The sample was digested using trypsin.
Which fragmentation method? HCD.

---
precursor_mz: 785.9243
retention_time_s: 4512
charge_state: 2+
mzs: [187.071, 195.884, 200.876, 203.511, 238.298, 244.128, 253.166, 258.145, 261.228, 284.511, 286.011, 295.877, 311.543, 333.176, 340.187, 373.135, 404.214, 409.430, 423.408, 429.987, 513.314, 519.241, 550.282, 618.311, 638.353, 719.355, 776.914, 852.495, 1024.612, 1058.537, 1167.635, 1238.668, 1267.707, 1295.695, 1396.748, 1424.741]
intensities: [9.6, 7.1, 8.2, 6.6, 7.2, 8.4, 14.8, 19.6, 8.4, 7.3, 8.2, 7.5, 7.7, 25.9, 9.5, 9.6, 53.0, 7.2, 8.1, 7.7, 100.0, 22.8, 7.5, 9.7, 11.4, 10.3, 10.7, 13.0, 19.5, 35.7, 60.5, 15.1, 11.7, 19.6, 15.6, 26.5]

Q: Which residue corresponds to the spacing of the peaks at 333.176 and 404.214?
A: The two peaks differ by 71.038; this matches alanine (A), residue mass 71.037.

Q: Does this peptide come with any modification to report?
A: None to report.

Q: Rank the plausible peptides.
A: LRKDPLETVDAGEK (high)

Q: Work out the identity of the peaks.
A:
DA internal: 187.071
KD internal: 244.128
b2-NH3: 253.166
y2-H2O: 258.145
y3: 333.176
PLE internal: 340.187
DAGE internal: 373.135
y4: 404.214
b4: 513.314
y5: 519.241
y6: 618.311
y7: 719.355
precursor-H2O^2: 776.914
b7: 852.495
y10: 1058.537
b10: 1167.635
b11: 1238.668
a12: 1267.707
b12: 1295.695
a13: 1396.748
b13: 1424.741

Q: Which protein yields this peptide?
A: Magnesium-chelatase 38 kDa subunit (bchI, Q93SW1), residues 363 to 376.